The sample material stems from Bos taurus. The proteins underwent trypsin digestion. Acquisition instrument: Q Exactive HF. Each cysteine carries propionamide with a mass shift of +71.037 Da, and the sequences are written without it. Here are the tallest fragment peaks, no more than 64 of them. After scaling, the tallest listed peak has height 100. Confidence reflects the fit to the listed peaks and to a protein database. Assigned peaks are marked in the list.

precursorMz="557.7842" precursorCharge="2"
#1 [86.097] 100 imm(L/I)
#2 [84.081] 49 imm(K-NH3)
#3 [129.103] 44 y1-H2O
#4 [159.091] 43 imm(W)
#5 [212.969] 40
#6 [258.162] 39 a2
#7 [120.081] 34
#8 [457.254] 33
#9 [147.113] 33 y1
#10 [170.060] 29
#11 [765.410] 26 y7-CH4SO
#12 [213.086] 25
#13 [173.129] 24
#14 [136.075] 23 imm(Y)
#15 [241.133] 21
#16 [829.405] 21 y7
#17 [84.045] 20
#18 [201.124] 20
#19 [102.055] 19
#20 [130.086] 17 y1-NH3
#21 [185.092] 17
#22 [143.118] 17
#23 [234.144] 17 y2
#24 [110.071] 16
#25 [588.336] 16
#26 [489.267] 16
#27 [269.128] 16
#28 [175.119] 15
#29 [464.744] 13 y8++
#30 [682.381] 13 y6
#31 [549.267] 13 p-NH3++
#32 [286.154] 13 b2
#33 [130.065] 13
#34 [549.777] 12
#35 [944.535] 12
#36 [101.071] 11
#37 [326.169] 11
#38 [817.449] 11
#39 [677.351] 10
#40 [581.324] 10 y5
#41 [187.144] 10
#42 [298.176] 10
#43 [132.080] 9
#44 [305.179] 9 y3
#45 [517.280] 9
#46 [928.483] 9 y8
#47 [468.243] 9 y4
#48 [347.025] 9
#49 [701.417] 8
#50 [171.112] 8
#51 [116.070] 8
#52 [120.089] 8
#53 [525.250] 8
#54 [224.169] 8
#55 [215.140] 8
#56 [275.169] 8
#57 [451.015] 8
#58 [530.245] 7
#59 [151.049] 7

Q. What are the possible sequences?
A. WVM[Oxidation]TLYASK
Match confidence: almost certain, 99%
Close rivals: -

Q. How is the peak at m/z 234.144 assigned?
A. The ion y2 accounts for m/z 234.144: the last 2 residues (SK), charge 1+.